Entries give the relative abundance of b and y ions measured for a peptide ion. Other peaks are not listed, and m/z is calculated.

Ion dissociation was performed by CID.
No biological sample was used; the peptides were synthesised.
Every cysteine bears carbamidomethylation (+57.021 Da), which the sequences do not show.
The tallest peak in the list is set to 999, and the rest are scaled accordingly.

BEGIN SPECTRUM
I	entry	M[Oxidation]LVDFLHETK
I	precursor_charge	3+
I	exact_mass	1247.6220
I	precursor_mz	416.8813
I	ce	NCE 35
m/e;Height;annotation
147.113;7;y1
189.105;3;y3^2+
248.160;178;y2
257.635;133;y4^2+
261.127;171;b2
314.177;126;y5^2+
360.195;86;b3
377.203;27;y3
387.711;347;y6^2+
436.720;44;b7^2+
445.224;486;y7^2+
475.222;78;b4
494.759;999;y8^2+
501.242;240;b8^2+
514.262;105;y4
551.301;333;y9^2+
551.766;333;b9^2+
622.291;38;b5
627.346;16;y5
735.375;13;b6
774.414;12;y6
872.433;6;b7
889.441;9;y7
END SPECTRUM

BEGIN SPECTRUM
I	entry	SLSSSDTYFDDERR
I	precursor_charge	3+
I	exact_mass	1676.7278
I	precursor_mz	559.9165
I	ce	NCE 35
m/e;Height;annotation
166.114;2;y2^2+
175.119;1;y1
201.123;56;b2
230.635;1;y3^2+
288.148;8;y4^2+
288.155;8;b3
331.220;2;y2
345.662;1;y5^2+
375.187;1;b4
419.196;1;y6^2+
460.263;2;y3
462.219;2;b5
500.728;2;y7^2+
551.252;15;y8^2+
575.290;1;y4
577.246;1;b6
608.765;13;y9^2+
652.281;34;y10^2+
690.317;1;y5
695.797;73;y11^2+
739.313;999;y12^2+
752.315;1;b13^2+
795.855;2;y13^2+
837.385;1;y6
841.357;3;b8
1000.448;1;y7
1103.453;1;b10
1218.480;1;b11
1347.522;1;b12
END SPECTRUM

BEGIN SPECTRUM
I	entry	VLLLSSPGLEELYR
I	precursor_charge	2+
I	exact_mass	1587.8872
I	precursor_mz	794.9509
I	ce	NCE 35
m/e;Height;annotation
326.244;138;b3
338.182;28;y2
439.328;88;b4
440.232;21;y7^2+
451.266;24;y3
488.759;22;y8^2+
526.360;51;b5
532.275;12;y9^2+
575.791;8;y10^2+
580.309;64;y4
613.392;135;b6
632.333;40;y11^2+
688.875;253;y12^2+
709.352;72;y5
710.445;27;b7
745.417;6;y13^2+
767.466;13;b8
822.436;21;y6
879.457;66;y7
880.550;39;b9
976.510;999;y8
1009.593;16;b10
1063.542;388;y9
1138.635;12;b11
1150.574;522;y10
1251.719;16;b12
1263.658;131;y11
1376.742;41;y12
1414.783;11;b13
1489.826;1;y13
END SPECTRUM

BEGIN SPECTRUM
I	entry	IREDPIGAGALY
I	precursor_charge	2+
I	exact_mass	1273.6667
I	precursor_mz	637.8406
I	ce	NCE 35
m/e;Height;annotation
182.081;12;y1
270.192;8;b2
295.165;145;y2
362.703;1;b6^2+
366.202;7;y3
391.214;1;b7^2+
399.235;8;b3
423.224;49;y4
426.732;17;b8^2+
455.243;92;b9^2+
490.762;542;b10^2+
494.261;27;y5
514.262;81;b4
547.304;999;b11^2+
551.282;130;y6
581.299;2;y11^2+
611.315;12;b5
664.366;5;y7
724.399;234;b6
761.419;67;y8
781.420;54;b7
852.457;202;b8
876.446;7;y9
909.479;59;b9
980.516;467;b10
1005.489;15;y10
1093.600;109;b11
1161.590;1;y11
END SPECTRUM

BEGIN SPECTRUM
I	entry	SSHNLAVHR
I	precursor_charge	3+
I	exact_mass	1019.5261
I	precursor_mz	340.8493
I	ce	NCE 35
m/e;Height;annotation
156.569;149;b3^2+
156.593;149;y2^2+
175.071;352;b2
175.119;352;y1
206.127;205;y3^2+
241.645;86;y4^2+
270.132;92;b5^2+
298.187;49;y5^2+
305.651;355;b6^2+
312.130;971;b3
312.178;971;y2
355.185;115;b7^2+
355.209;115;y6^2+
411.246;999;y3
423.714;724;b8^2+
423.738;724;y7^2+
426.173;63;b4
467.254;132;y8^2+
482.283;171;y4
539.257;112;b5
595.367;19;y5
610.294;201;b6
709.363;26;b7
709.410;26;y6
END SPECTRUM

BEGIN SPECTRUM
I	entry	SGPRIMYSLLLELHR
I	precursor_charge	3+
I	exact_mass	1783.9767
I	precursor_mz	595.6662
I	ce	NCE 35
m/e;Height;annotation
175.119;44;y1
199.611;22;b4^2+
213.135;8;y3^2+
242.114;3;b3
256.153;1;b5^2+
277.656;10;y4^2+
312.178;183;y2
321.673;5;b6^2+
334.198;125;y5^2+
390.740;133;y6^2+
398.215;17;b4
403.205;14;b7^2+
425.262;380;y3
446.721;105;b8^2+
447.282;105;y7^2+
490.798;56;y8^2+
503.263;165;b9^2+
511.299;31;b5
554.305;812;y4
559.805;280;b10^2+
572.330;15;y9^2+
616.347;94;b11^2+
637.850;2;y10^2+
642.339;61;b6
667.389;999;y5
680.868;146;b12^2+
694.392;25;y11^2+
737.410;24;b13^2+
772.443;11;y12^2+
780.473;400;y6
805.403;208;b7
805.940;208;b14^2+
820.969;11;y13^2+
849.480;3;y14^2+
892.435;171;b8
893.557;118;y7
980.589;24;y8
1005.519;442;b9
1118.603;176;b10
1231.687;21;b11
1360.729;12;b12
1473.813;19;b13
END SPECTRUM

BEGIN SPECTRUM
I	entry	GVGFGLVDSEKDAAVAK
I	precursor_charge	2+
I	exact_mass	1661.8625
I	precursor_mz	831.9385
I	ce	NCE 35
m/e;Height;annotation
317.218;100;y3
361.187;23;b4
388.255;57;y4
416.232;7;y8^2+
418.208;25;b5
459.293;326;y5
517.262;29;y10^2+
531.293;113;b6
545.282;14;b11^2+
566.796;40;y11^2+
574.320;151;y6
623.338;112;y12^2+
630.361;97;b7
638.314;25;b13^2+
651.849;389;y13^2+
673.833;80;b14^2+
702.414;227;y7
723.367;38;b15^2+
725.383;298;y14^2+
745.388;167;b8
753.894;999;y15^2+
758.886;60;b16^2+
803.428;82;y16^2+
918.489;541;y9
961.463;69;b10
1033.516;999;y10
1089.557;41;b11
1132.584;801;y11
1204.584;339;b12
1245.668;106;y12
1275.622;75;b13
1302.690;268;y13
1346.659;170;b14
1445.727;302;b15
1449.758;16;y14
1506.780;20;y15
1516.764;147;b16
END SPECTRUM

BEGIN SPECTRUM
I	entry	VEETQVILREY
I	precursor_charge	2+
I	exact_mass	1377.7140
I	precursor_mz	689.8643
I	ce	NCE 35
m/e;Height;annotation
229.118;36;b2
311.124;74;y2
358.161;34;b3
459.209;28;b4
467.225;517;y3
511.287;2;y8^2+
534.806;487;b9^2+
575.809;31;y9^2+
580.309;301;y4
587.267;88;b5
599.327;999;b10^2+
640.330;19;y10^2+
693.393;17;y5
792.461;117;y6
799.420;180;b7
912.504;286;b8
920.520;58;y7
1021.568;48;y8
1068.605;411;b9
1150.610;64;y9
1197.647;90;b10
1279.653;1;y10
END SPECTRUM

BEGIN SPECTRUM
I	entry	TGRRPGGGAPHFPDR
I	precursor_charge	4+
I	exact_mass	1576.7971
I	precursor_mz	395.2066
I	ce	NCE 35
m/e;Height;annotation
158.092;7;b3^2+
159.076;5;b2
175.119;123;y1
194.103;27;y3^2+
209.122;4;b6^3+
224.447;1;y5^3+
228.130;4;b7^3+
236.143;25;b4^2+
247.137;3;b8^3+
267.637;90;y4^2+
280.477;3;y7^3+
284.669;2;b5^2+
290.146;21;y2
299.484;3;y8^3+
303.167;3;b10^3+
336.167;6;y5^2+
337.498;5;y10^3+
341.691;11;b7^2+
348.853;781;b11^3+
369.849;45;y11^3+
370.202;45;b8^2+
384.693;94;y6^2+
387.199;785;y3
405.720;229;b9^2+
430.227;4;b13^3+
454.246;436;b10^2+
468.569;121;b14^3+
471.279;7;b4
473.917;12;y13^3+
477.233;10;y9^2+
492.924;17;y14^3+
505.744;40;y10^2+
522.776;999;b11^2+
534.267;293;y4
554.270;25;y11^2+
568.331;1;b5
596.310;26;b12^2+
625.353;1;b6
632.321;1;y12^2+
671.326;8;y5
682.374;1;b7
702.350;1;b14^2+
710.371;1;y13^2+
768.379;1;y6
810.433;1;b9
907.486;1;b10
1010.480;1;y10
END SPECTRUM